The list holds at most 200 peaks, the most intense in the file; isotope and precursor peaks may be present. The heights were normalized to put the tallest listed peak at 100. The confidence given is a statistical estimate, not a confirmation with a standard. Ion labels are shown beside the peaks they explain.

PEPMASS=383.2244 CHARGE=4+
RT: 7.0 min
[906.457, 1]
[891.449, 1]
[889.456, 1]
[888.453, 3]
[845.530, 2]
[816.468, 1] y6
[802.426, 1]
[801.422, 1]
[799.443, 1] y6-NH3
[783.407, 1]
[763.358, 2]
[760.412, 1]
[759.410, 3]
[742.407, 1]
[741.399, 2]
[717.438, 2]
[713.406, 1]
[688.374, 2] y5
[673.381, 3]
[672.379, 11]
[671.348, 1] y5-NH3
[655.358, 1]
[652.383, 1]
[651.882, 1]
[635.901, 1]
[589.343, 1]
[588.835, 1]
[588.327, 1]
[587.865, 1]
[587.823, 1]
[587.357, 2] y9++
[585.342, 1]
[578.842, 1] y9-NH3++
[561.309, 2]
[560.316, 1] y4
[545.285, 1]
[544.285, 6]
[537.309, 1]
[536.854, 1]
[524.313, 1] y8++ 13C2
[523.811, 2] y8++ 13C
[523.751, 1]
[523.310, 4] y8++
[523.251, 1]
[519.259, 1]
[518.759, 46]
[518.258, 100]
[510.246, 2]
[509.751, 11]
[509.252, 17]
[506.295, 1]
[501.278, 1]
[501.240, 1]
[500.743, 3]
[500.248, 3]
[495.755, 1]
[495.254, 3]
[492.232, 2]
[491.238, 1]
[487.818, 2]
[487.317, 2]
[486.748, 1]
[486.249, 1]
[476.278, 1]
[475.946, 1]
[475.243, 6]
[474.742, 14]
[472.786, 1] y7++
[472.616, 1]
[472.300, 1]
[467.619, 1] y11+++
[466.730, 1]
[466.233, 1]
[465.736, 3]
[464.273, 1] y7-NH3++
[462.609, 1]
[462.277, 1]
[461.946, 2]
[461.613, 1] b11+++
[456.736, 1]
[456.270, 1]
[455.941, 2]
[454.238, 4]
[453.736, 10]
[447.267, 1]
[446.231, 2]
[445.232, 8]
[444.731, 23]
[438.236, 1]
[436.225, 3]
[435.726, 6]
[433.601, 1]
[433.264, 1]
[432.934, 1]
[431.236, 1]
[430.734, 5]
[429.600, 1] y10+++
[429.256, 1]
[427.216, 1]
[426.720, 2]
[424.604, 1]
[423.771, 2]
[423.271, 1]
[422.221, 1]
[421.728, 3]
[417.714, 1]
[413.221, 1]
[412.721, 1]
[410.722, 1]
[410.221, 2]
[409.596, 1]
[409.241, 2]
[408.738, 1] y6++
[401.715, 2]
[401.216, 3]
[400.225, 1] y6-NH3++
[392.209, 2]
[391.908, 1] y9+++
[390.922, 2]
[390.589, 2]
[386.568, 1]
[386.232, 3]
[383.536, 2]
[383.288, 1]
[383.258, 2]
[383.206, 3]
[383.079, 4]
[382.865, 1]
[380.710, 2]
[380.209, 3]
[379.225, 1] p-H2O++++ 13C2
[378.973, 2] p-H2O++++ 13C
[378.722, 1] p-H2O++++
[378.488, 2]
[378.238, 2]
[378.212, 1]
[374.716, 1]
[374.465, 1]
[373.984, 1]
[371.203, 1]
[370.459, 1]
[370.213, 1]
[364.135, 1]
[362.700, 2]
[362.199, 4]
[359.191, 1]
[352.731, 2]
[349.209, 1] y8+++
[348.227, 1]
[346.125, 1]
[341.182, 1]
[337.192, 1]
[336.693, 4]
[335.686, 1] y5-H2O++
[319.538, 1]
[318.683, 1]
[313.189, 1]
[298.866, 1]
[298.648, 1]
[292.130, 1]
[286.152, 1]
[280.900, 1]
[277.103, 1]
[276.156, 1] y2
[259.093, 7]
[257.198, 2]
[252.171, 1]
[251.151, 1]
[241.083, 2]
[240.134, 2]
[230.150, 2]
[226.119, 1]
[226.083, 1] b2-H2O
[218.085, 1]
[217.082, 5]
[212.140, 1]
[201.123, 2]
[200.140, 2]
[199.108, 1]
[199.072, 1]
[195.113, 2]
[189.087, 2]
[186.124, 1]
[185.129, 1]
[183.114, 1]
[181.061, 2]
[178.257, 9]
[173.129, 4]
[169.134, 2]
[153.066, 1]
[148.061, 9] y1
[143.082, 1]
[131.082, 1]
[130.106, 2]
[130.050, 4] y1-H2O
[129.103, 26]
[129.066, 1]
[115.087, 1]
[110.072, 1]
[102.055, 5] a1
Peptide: ENLKTKKQQRKE [strong, 90%]
Error: -0.0 ppm
Precursor neutral mass: 1528.868 Da
Order taken from the database: Q9-R10

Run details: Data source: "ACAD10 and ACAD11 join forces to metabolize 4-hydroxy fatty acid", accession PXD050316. The origin of the sample is Homo sapiens. Experimental condition: material: cell lysate affinity pull-down; extract: anti-HA pull-down. Digestion: Glu-C. How were the spectra acquired? On Orbitrap Fusion Lumos, using HCD.